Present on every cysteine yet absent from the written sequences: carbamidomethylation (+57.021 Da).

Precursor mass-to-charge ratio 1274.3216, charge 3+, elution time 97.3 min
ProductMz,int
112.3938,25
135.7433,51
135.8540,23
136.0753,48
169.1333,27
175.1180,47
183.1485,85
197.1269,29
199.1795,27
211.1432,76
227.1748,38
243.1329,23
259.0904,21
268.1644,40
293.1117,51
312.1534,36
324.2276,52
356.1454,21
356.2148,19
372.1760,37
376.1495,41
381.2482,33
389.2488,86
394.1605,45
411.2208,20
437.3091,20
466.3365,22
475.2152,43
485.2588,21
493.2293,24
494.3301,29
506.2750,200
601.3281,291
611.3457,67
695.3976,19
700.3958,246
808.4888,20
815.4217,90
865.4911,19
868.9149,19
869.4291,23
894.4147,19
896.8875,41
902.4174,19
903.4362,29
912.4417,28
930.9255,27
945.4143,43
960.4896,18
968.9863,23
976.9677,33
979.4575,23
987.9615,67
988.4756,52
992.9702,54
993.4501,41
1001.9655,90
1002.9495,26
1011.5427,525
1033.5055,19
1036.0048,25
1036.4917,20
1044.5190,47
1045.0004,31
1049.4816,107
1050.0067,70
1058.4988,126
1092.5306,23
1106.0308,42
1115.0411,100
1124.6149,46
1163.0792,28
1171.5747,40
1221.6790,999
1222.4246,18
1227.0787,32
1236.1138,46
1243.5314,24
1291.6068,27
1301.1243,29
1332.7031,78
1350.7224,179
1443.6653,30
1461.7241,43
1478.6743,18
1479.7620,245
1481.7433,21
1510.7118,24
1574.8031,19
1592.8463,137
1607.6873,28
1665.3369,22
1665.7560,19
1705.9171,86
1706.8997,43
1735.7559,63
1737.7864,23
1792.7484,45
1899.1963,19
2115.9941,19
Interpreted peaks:
- y1 +R, 175.12
- y3 +TL, 389.25
- y5 +PD, 601.33
- y6 +V, 700.40
- y7 +D, 815.42
- y9 +PV, 1011.54
- y9(2+), 506.28
- y10 +L, 1124.61
- y11 +P, 1221.68
- y11(2+), 611.35
- y12 +E, 1350.72
- y13 +E, 1479.76
- y14 +L, 1592.85
- y15 +L, 1705.92
- b2 +YE, 293.11
- b3 +T, 394.16
- b4 +V, 493.23
- b8, 1049.48
- b12, 1478.67
- b13 +E, 1607.69
- b15 +GA, 1735.76
- b16(2+) +G, 896.89
- b17(2+) +P, 945.41
- b18(2+) +L, 1001.97
- b19 +L, 2115.99
- b19(2+), 1058.50
- b20(2+) +L, 1115.04
- b21(2+) +L, 1171.57
- b22(2+) +E, 1236.11
- y12-H2O, 1332.70
- y29-NH3(2+), 1574.80
- b3-H2O, 376.15
- b4-H2O, 475.22
- b7-H2O, 894.41
- b18-H2O(2+), 992.97
- b18-NH3(2+), 993.45
- b19-NH3(2+), 1050.01
- b20-H2O(2+), 1106.03
- b21-NH3(2+), 1163.08
- b23-H2O(2+), 1291.61
- int PV-CO, 169.13
- int PL-CO, 183.15
- int PV, 197.13
- int LL-CO, 199.18
- int PL, 211.14
- int LL, 227.17
- int LE, 243.13
- int EE, 259.09
- int GPL, 268.16
- int PVD, 312.15
- int PLL, 324.23
- int EEP, 356.15
- int LLE, 356.21
- int LEE, 372.18
- int GPLL, 381.25
- int PVDV, 411.22
- int PLLL, 437.31
- int LLEE, 485.26
- imm. Y, 136.08
Matches:
#1 YETVYQQHPGFQEGAGPLLLLEEPLPVDVPDTLR, 0.99
Formula: C175H266N42O54
Theoretical neutral mass: 3819.9360 Da
Precursor error: +1.8 ppm
Intensity explained: 82%
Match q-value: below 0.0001
Protein match: PI-PLC Y-box domain-containing protein (AXG93_2423s1040, A0A176VNN2)
Measured neutral mass: 3819.943 Da
Order not fixed by the main ion series: Y1-E2, Y5-H8, P9-Q12, G14-A15, P26-V27, P30-D31, T32-L33

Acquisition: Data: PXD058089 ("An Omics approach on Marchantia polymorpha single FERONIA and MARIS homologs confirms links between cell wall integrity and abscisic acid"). Species sampled: Marchantia polymorpha. Sample details: run type: fraction series; material: thallus with rhizoids; pooled conditions: Tak-1, Tak-2, Mpfer-1, Mpmri-1; extract: strong cation exchange fractionation; fraction: SCX fraction 8. Peptides were generated by digestion with trypsin. Instrument = Q Exactive Plus; fragmentation = HCD.